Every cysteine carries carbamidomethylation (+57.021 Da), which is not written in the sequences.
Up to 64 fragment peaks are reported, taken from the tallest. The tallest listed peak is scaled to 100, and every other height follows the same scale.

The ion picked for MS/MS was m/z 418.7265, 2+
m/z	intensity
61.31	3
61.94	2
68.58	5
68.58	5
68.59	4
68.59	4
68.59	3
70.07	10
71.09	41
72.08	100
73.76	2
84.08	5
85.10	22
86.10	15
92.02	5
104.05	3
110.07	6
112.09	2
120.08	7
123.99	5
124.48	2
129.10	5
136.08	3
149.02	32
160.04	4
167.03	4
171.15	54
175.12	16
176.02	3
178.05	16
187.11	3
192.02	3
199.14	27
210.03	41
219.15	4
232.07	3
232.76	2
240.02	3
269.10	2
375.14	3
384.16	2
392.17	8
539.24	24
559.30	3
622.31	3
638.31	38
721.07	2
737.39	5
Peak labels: 72.08 (Imm-V); 112.09 (Imm-R-NH3); 120.08 (Imm-F); 171.15 (a2); 175.12 (y1); 199.14 (b2); 375.14 (y3-NH3); 392.17 (y3); 539.24 (y4); 638.31 (y5)
Proposed sequence: VVVFCGR, probability 0.99
Modifications: only the fixed ones | Formula: C37H61N11O9S | Monoisotopic mass: 835.4374 Da | Precursor mass error: +1.2 ppm | Explained intensity: 49% | Backbone bonds with an ion: 4 of 6 | Precursor neutral mass: 835.438 Da | Residues whose order the peaks leave open: C5-G6

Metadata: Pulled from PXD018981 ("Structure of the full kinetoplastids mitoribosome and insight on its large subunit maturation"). Organisms in this study: Leishmania tarentolae and Trypanosoma cruzi cruzi. These spectra were measured on Q Exactive.